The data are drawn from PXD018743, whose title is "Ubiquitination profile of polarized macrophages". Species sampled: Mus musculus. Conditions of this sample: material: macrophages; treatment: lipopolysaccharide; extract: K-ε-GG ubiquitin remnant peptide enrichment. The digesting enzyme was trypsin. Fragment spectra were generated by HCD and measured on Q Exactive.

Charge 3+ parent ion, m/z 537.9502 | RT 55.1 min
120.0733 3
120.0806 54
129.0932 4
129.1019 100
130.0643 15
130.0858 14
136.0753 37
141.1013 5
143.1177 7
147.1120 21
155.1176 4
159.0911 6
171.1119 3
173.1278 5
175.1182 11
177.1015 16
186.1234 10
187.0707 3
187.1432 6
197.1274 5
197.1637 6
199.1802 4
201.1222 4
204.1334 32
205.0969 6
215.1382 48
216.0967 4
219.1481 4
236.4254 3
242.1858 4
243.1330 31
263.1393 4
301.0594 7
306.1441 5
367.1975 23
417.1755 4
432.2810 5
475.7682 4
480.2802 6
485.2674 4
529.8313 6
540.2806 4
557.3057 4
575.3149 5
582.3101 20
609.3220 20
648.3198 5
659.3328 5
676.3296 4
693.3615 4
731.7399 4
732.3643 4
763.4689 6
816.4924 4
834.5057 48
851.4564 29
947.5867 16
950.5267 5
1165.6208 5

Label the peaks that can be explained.
147.1120 is y1; 204.1334 is y2; 367.1975 is y3; 480.2802 is y4; 609.3220 is y5; 851.4564 is y6; 950.5267 is y7; 475.7682 is y7++; 1165.6208 is y9; 243.1330 is b2; 129.1019 is y1-H2O; 130.0858 is y1-NH3; 186.1234 is y2-H2O; 215.1382 is a2; 177.1015 is GF-CO internal; 187.0707 is EG internal; 205.0969 is GF internal; 216.0967 is TN internal; 306.1441 is GFT internal; 485.2674 is K(gg)EL internal; 557.3057 is TNVK(gg) internal; 120.0806 is F immonium; 136.0753 is Y immonium

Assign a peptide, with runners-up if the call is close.
IEGFTNVK(gg)ELYGK [0.99]
Probable second peptide in the scan: KIAFAITAIK (2+), giving 242.1858 is b2; 432.2810 is y4; 763.4689 is y7; 816.4924 is b8; 834.5057 is y8; 947.5867 is y9